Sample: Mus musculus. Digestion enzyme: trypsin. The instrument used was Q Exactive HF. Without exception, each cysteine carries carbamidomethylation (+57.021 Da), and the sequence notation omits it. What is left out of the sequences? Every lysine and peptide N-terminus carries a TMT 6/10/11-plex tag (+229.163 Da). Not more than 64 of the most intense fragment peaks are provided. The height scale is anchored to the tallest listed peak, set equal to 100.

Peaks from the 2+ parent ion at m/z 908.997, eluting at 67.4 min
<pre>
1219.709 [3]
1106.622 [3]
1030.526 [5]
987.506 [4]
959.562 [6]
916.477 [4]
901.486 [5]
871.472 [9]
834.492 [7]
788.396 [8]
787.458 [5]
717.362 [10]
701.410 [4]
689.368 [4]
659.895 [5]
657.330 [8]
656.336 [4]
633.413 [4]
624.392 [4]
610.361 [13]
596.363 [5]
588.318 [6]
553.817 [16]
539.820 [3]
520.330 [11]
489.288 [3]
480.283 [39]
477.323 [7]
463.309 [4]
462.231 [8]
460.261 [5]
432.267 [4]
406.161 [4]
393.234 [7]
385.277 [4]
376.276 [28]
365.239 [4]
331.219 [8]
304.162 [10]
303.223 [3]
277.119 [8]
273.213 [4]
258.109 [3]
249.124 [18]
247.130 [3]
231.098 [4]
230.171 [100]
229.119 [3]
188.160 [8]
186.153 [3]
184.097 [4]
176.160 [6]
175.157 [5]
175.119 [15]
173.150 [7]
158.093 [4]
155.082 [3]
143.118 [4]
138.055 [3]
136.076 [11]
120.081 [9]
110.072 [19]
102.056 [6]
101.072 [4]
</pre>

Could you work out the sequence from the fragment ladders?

The precursor m/z of 908.997 at charge 2+ translates to a neutral mass of 1815.979 Da.

y ions, from the C-terminus, starting at water plus a proton (19.018):
y1 376.276: +357.258 = K(+229.16)
y2 477.323: +101.047 = T
y3 624.392: +147.069 = F
y4 787.458: +163.066 = Y
Delta mass, final y ion to intact peptide (MH+): 1029.53 = unidentified residues

The b ladder begins at 1.007 (a proton) and is read from the N-terminus:
b1 331.219: +330.212 = T with the terminal +229.16
b2 460.261: +129.042 = E
b3 588.318: +128.057 = Q
b4 717.362: +129.044 = E
b5 788.396: +71.034 = A
b6 901.486: +113.090 = L/I
b7 1030.526: +129.040 = E

The matched peptide reads TEQEALEYFTK and has a calculated mass of 1815.966 Da. The mass differences alone cannot distinguish L from I.

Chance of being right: 99%
Peak assignments: {"Imm-Q": 101.072, "Imm-E": 102.056, "Imm-F": 120.081, "Imm-Y": 136.076, "whole tag": 230.171, "a1": 303.223, "b1": 331.219, "y1": 376.276, "a2": 432.267, "b2": 460.261, "y2": 477.323, "b3": 588.318, "y3": 624.392, "a4": 689.368, "b4": 717.362, "y4": 787.458, "b5": 788.396, "b6": 901.486, "b7": 1030.526}